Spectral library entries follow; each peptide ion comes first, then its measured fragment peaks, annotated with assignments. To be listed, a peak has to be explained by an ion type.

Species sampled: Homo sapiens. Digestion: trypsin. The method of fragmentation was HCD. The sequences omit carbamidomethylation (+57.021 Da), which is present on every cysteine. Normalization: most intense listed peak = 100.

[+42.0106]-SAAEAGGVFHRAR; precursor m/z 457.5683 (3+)
102.054   7 [a1]; 110.072   3 [imm(H)]; 112.087   1 [imm(R-NH3)];
115.086   7 [internal AA-CO]; 120.081   8 [imm(F)]; 130.050   5 [b1];
143.081   9 [internal AA]; 173.091   10 [a2]; 175.118   7 [y1];
183.076   51 [b2-H2O]; 201.087   32 [b2]; 244.128   3 [a3];
246.156   2 [y2]; 254.112   2 [b3-H2O]; 272.124   22 [b3];
335.182   2 [y5-NH3²⁺]; 343.696   2 [y5²⁺]; 385.229   3 [y3-NH3];
393.229   3 [y6²⁺]; 401.166   4 [b4]; 413.228   2 [y7-NH3²⁺];
421.739   3 [y7²⁺]; 441.736   6 [y8-NH3²⁺]; 450.251   40 [y8²⁺];
451.564   3 [precursor-H2O³⁺]; 477.256   7 [y9-NH3²⁺]; 485.769   82 [y9²⁺];
522.288   3 [y4-NH3]; 541.286   10 [y10-H2O²⁺]; 541.782   14 [y10-NH3²⁺];
550.290   100 [y10²⁺]; 577.297   6 [y11-NH3²⁺]; 585.809   76 [y11²⁺];
621.328   29 [y12²⁺]; 669.354   4 [y5-NH3]; 882.474   2 [y8-NH3]
Chance of being right: 0.99

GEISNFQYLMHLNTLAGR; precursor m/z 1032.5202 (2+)
101.071   7 [imm(Q)]; 110.072   8 [imm(H)]; 120.081   35 [imm(F)];
136.076   24 [imm(Y)]; 158.093   6 [y1-NH3]; 159.077   6 [a2];
175.119   47 [y1]; 187.072   12 [b2]; 202.081   5 [internal SN];
232.140   22 [y2]; 300.156   23 [b3]; 303.178   41 [y3];
349.151   7 [internal SNF]; 369.179   8 [b4-H2O]; 387.187   6 [b4];
416.262   24 [y4]; 483.220   7 [b5-H2O]; 517.310   23 [y5];
631.277   7 [b6-NH3]; 631.353   44 [y6]; 644.845   6 [y11²⁺];
648.298   11 [b6]; 744.437   59 [y7]; 759.327   7 [b7-NH3];
782.412   9 [y13²⁺]; 839.430   9 [y14²⁺]; 881.497   100 [y8];
882.946   38 [y15²⁺]; 939.492   7 [y16²⁺]; 939.990   10 [y16²⁺ iso1];
1012.540   99 [y9]; 1024.010   43 [precursor-NH3²⁺]; 1125.623   65 [y10];
1288.682   74 [y11]; 1320.599   11 [b11]; 1399.713   8 [y12-NH3];
1416.747   51 [y12]; 1563.800   21 [y13]; 1677.859   8 [y14]
Chance of being right: 0.99

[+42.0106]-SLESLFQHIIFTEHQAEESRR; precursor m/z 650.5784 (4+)
110.072   6 [imm(H)]; 120.081   16 [imm(F)]; 130.049   3 [b1];
173.128   10 [internal SL-CO]; 175.119   9 [y1]; 201.124   5 [internal SL];
215.139   6 [a2]; 225.123   40 [b2-H2O]; 243.134   26 [b2];
441.201   8 [b4-H2O]; 506.751   10 [y8²⁺]; 526.277   4 [internal LFQH];
584.969   6 [y14³⁺]; 621.797   9 [y10²⁺]; 676.674   21 [y16³⁺];
695.332   32 [y11²⁺]; 714.363   8 [y17³⁺]; 743.377   65 [y18³⁺];
743.713   100 [y18³⁺ iso1]; 751.871   66 [y12²⁺]; 786.392   7 [y19³⁺];
808.410   45 [y13²⁺]; 876.941   63 [y14²⁺]; 932.461   7 [y15-NH3²⁺];
940.970   7 [y15²⁺]
Chance of being right: 0.99